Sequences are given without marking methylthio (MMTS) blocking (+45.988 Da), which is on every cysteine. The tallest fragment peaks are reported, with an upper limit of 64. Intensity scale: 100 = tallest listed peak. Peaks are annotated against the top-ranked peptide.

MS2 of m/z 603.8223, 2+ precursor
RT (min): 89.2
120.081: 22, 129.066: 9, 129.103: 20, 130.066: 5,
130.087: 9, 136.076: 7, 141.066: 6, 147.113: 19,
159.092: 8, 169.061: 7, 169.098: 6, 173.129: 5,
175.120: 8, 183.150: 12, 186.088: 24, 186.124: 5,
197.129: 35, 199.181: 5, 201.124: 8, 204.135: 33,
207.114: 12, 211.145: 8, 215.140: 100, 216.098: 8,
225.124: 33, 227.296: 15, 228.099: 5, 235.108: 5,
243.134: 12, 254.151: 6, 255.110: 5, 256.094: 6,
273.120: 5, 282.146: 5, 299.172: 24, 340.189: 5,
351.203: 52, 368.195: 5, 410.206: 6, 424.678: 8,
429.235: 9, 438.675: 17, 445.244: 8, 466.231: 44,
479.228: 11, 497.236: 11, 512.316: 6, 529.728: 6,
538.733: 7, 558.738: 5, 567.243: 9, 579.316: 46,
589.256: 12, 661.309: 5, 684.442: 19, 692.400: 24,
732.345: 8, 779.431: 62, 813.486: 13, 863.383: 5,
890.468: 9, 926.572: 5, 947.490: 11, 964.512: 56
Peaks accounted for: 147.113 -> y1 +K, 204.135 -> y2 +G, 351.203 -> y3 +F, 466.231 -> y4 +D, 579.316 -> y5 +L, 692.400 -> y6 +L, 779.431 -> y7 +S, 964.512 -> y9 +GQ, 243.134 -> b2 +EL, 129.103 -> y1-H2O, 130.087 -> y1-NH3, 186.124 -> y2-H2O, 890.468 -> y8-NH3, 445.244 -> y8-H2O^2+, 947.490 -> y9-NH3, 225.124 -> b2-H2O, 282.146 -> b3-H2O, 410.206 -> b4-H2O, 497.236 -> b5-H2O, 215.140 -> a2, 173.129 -> internal SL-CO, 186.088 -> internal GQ, 201.124 -> internal SL, 216.098 -> internal QS, 255.110 -> internal GQS-H2O, 273.120 -> internal GQS, 299.172 -> internal LGQ, 429.235 -> internal SLLD, 120.081 -> F immonium
Possible sequences: {"ELGQSLLDFGK": "99%"}
Formula: C54H87N13O18
Theoretical neutral mass: 1205.6292 Da
Precursor mass error: +0.7 ppm
Intensity explained: 69%
Precursor neutral mass: 1205.630 Da
Order taken from the database: E1-L2, G3-Q4

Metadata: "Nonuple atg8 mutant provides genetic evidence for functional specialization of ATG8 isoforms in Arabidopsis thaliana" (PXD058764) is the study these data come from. The sample analysed here came from Arabidopsis thaliana. Experimental condition: strain: Col-0; material: seedlings, 7-day-old; extract: streptavidin pull-down of biotinylated proteins, on-bead trypsin digest. Enzyme used for proteolysis: trypsin. Fragmentation was carried out by HCD, with Orbitrap Exploris 480 as the instrument.